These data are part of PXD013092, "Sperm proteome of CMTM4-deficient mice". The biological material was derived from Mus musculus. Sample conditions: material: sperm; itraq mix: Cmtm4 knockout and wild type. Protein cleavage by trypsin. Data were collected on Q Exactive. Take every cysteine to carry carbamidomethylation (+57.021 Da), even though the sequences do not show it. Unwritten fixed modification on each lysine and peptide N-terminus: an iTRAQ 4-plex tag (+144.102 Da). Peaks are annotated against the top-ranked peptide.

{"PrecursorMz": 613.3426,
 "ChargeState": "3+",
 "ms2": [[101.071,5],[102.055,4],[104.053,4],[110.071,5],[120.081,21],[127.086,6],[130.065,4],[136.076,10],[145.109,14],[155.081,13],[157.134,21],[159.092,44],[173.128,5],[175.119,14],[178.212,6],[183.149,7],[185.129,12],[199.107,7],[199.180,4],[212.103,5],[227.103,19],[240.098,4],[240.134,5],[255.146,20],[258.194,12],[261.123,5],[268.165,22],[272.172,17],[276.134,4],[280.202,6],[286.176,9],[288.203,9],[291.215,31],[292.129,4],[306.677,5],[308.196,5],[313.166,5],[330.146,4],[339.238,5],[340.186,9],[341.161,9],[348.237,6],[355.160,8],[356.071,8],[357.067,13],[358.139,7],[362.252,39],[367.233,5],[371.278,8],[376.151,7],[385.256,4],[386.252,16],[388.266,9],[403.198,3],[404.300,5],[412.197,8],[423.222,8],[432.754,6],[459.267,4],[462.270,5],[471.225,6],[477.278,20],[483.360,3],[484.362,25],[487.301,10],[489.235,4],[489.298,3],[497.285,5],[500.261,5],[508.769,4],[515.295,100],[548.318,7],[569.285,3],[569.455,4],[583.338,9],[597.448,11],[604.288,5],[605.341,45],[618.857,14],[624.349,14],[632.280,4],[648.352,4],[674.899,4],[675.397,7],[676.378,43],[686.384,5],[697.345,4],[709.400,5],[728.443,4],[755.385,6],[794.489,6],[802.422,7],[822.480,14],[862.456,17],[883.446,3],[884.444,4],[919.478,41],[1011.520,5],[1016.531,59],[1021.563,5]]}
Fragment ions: {"y1+ +R": 175.119, "y2+ +P": 272.172, "y3+ +L": 385.256, "y4+ +Y": 548.318, "y5+ +G": 605.341, "y6+ +A": 676.378, "y7+ +W": 862.456, "y8+ +G": 919.478, "y9+ +P": 1016.531, "y9++": 508.769, "b1+ +L": 258.194, "b2+ +Q": 386.252, "b3+ +E": 515.295, "b5+ +PP": 709.400, "b6+ +I": 822.480, "y2-NH3+": 255.146, "y7-NH3++": 423.222, "y9-NH3++": 500.261, "b3-H2O+": 497.285, "a3+": 487.301, "a6+": 794.489, "internal PG-CO": 127.086, "internal PG": 155.081, "internal EP-CO": 199.107, "internal EP": 227.103, "internal IPG": 268.165, "internal AGY": 292.129, "internal PPI": 308.196, "internal PGW": 341.161, "internal QEP": 355.160, "internal PGWA": 412.197, "internal PPIPG": 462.270, "internal PGWAGY": 632.280, "internal PPIPGW": 648.352, "immonium Q": 101.071, "immonium E": 102.055, "immonium Y": 136.076, "immonium W": 159.092, "cleaved tag": 145.109}
Possible identities:
1. LQEPPIPGWAGYLPR 0.99
Mods: only the fixed ones | Precursor error: +2.8 ppm | Explained intensity: 57% | Bond coverage: 13 of 14 | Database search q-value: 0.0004 | From protein: Sperm-associated microtubule inner protein 5 (Spmip5, Q9CQT6) | Protein positions: 100-114 | Precursor neutral mass: 1837.006 Da | Termini: one end was not made by the enzyme | Residues the ladder does not order: none